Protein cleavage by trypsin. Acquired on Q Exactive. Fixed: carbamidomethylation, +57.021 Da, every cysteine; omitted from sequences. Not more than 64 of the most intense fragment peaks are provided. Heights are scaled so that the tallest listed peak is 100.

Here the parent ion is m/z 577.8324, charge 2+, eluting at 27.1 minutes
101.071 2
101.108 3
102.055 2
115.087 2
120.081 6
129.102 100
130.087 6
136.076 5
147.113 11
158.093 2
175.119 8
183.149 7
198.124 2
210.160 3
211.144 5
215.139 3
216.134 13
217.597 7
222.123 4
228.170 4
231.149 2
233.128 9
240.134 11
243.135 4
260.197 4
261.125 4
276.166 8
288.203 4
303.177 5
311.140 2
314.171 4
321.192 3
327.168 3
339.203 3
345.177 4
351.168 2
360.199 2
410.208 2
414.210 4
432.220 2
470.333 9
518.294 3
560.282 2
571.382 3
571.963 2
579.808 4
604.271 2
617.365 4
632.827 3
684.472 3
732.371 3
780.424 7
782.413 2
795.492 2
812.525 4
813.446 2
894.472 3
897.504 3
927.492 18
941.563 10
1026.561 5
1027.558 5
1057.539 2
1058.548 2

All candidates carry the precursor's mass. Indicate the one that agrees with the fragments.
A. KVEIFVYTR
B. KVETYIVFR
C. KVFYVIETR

Answer: C

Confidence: confident, 99%
Peak identities: {"a1": 101.108, "immonium E": 102.055, "immonium F": 120.081, "immonium Y": 136.076, "y1-NH3": 158.093, "y1": 175.119, "b2-H2O": 210.160, "b2-NH3": 211.144, "b2": 228.170, "y2": 276.166, "internal VFY": 410.208, "y4": 518.294, "y5": 617.365, "y6": 780.424, "y7": 927.492, "y8": 1026.561, "y8 isotope": 1027.558}